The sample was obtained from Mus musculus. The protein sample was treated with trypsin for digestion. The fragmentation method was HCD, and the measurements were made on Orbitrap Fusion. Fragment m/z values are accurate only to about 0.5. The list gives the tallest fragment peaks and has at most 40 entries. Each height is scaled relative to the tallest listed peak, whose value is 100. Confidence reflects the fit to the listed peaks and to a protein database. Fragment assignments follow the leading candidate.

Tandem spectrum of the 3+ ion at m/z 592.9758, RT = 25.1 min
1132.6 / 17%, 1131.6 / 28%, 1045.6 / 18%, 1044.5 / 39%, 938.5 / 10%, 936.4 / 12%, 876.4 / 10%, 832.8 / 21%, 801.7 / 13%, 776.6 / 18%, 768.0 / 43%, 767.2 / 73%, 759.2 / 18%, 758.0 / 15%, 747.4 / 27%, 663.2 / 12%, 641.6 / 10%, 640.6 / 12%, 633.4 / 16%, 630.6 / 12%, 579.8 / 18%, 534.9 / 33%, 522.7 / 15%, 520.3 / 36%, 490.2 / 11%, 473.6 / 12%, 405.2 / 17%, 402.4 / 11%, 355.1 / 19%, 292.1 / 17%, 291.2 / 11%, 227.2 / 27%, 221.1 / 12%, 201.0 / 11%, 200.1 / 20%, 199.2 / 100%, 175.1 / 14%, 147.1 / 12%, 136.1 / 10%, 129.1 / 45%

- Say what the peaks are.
  a2 199.2, y1-18 129.1, y10 1044.5, y5 520.3, y11 1131.6, y7 747.4, b2 227.2, y15^2 832.8, b3 355.1, y10 13C 1045.6, y4 405.2, y11 13C 1132.6, y6 633.4, y10^2 522.7, y12^2 630.6, y1 147.1, y3 291.2, imm(Y) 136.1, y8 876.4

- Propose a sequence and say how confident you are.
  1. LLQYKSPAENIDNSGK, 0.99

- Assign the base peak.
  m/z 199.2 is assigned as a2, that is, the first 2 residues (LL), charge 1+, minus CO.

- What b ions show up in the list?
  b2 and b3.

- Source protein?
  Ankycorbin (Rai14, Q9EP71), residues 105 to 120.

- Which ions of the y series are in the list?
  y1, y3, y4, y5, y6, y7, y8, y10, y11, y12 and y15.